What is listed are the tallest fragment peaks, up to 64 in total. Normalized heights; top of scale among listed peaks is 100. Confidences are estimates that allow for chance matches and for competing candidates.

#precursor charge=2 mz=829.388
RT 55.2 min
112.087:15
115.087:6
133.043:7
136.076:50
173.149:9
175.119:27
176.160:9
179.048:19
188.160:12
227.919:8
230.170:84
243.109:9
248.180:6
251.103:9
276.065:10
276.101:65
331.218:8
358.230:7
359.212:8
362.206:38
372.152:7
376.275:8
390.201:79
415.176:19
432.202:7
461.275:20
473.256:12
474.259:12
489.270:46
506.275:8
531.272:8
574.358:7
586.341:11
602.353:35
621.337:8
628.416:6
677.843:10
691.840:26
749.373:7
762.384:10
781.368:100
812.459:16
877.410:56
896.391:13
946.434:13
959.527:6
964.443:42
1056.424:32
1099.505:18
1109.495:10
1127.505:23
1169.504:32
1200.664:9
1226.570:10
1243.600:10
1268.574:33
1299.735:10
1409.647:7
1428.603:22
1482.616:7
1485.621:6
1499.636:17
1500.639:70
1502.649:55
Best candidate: (+229.16)-C(+57.02)VIC(+57.02)DSYVRPC(+57.02)
Conf.: high, 99%
Alternatives: none in contention
Chemical formula: C66[13C]4H113N18[15N]O21S3 | Theoretical neutral mass: 1656.7625 Da | Backbone bonds with an ion: 10 of 10 | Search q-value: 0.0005 | From protein: PHD finger-like domain-containing protein 5A (PHF5A, Q7RTV0) | Order not shown by the fragments: none
Interpreted peaks: 112.087 is imm R-NH3, 133.043 is imm C(cam), 136.076 is imm Y, 179.048 is y1+, 230.170 is intact tag, 251.103 is int SY, 276.065 is int C(+57.02)D, 276.101 is y2+, 362.206 is a1+, 390.201 is b1+, 415.176 is y3-NH3+, 432.202 is y3+, 461.275 is a2+, 489.270 is b2+, 506.275 is int SYVR, 531.272 is y4+, 574.358 is a3+, 602.353 is b3+, 691.840 is b9++, 762.384 is b4+, 781.368 is y6+, 877.410 is b5+, 896.391 is y7+, 946.434 is b6-H2O+, 964.443 is b6+, 1056.424 is y8+, 1099.505 is a7+, 1109.495 is b7-H2O+, 1127.505 is b7+, 1169.504 is y9+, 1226.570 is b8+, 1268.574 is y10+

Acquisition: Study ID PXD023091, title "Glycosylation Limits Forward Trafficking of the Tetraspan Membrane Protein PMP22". The sample originates from Homo sapiens. Recorded for this sample: strain: HEK293; material: cell lysate; treatment: anti-myc co-immunoprecipitation (PMP22 bait); extract: anti-myc immunoprecipitate; method: TMT 6-plex, MudPIT LC-MS/MS. The enzyme used for digestion was trypsin. The method of fragmentation was HCD.